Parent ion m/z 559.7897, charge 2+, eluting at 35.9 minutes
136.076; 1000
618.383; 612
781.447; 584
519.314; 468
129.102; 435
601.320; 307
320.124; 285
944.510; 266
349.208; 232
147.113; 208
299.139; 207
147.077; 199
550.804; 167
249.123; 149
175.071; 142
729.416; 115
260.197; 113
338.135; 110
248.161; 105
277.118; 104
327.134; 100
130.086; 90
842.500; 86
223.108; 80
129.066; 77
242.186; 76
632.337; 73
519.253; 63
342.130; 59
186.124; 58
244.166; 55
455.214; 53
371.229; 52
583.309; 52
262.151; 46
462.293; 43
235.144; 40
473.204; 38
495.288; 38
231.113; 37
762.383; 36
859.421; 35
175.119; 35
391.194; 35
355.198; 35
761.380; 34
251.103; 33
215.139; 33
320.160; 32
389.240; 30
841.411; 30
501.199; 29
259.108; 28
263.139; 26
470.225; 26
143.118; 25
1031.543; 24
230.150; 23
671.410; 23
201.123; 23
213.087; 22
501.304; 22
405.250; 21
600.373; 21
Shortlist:
1) SSYYVGITTK (0.99)
Chemical formula: C51H79N11O17
Theoretical neutral mass: 1117.5655 Da
Precursor error: -0.6 ppm
Share of listed intensity explained: 72%
Backbone bonds with an ion: 9 of 9
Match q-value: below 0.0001
Protein match: Peptidase, U32 family (SMUL_2299, A0AA86APS6)
Observed mass: 1117.565 Da
Order not fixed by the main ion series: none
Assignments: 129.102 -> y1-H2O+; 130.086 -> y1-NH3+; 136.076 -> imm(Y); 147.077 -> a2+; 147.113 -> y1+; 175.071 -> b2+; 215.139 -> internal IT; 223.108 -> internal SY-CO; 230.150 -> y2-H2O+; 235.144 -> internal YV-CO; 248.161 -> y2+; 251.103 -> internal SY; 263.139 -> internal YV; 299.139 -> internal YY-CO; 320.124 -> b3-H2O+; 320.160 -> internal YVG; 327.134 -> internal YY; 338.135 -> b3+; 349.208 -> y3+; 371.229 -> internal VGIT; 462.293 -> y4+; 473.204 -> a4+; 501.199 -> b4+; 501.304 -> y5-H2O+; 519.314 -> y5+; 600.373 -> y6-H2O+; 618.383 -> y6+; 781.447 -> y7+; 944.510 -> y8+; 1031.543 -> y9+

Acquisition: The study covers Sulfurospirillum multivorans and Sulfurospirillum cavolei NBRC 109482. The sample: material: cells; extract: crude extract, short SDS gel cleanup. The proteins were cleaved with trypsin. The peptide ions were fragmented by HCD; the mass spectrometer was Orbitrap Fusion.